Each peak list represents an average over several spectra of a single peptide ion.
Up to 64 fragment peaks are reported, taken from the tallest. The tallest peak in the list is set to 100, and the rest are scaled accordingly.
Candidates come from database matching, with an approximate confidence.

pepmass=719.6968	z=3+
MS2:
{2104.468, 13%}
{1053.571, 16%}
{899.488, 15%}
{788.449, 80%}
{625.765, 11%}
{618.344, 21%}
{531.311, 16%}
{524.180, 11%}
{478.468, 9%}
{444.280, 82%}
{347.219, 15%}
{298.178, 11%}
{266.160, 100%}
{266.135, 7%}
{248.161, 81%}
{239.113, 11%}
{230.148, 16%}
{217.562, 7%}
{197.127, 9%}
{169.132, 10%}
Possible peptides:
1. HK[Oxidation]VYAC[Carbamidomethyl]EVTHQGLSSPVTK (90%)
Mods: oxidation on K2 and carbamidomethylation on C6; Monoisotopic mass: 2156.0684 Da; Matched intensity: 89%; Residues whose order the peaks leave open: H1-T9, H10-Q11, G12-L13, P16-V17, T18-K19
Labelled peaks: 248.161 is y2, 444.280 is y4, 531.311 is y5, 266.160 is y5²⁺, 618.344 is y6, 788.449 is y8, 1053.571 is y10, 230.148 is y2-H2O, 899.488 is y9-NH3, 169.132 is int. PV-CO, 197.127 is int. PV, 239.113 is int. TH, 298.178 is int. PVT, 524.180 is int. YAC[Carbamidomethyl]E

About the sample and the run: Fragmentation mode: HCD.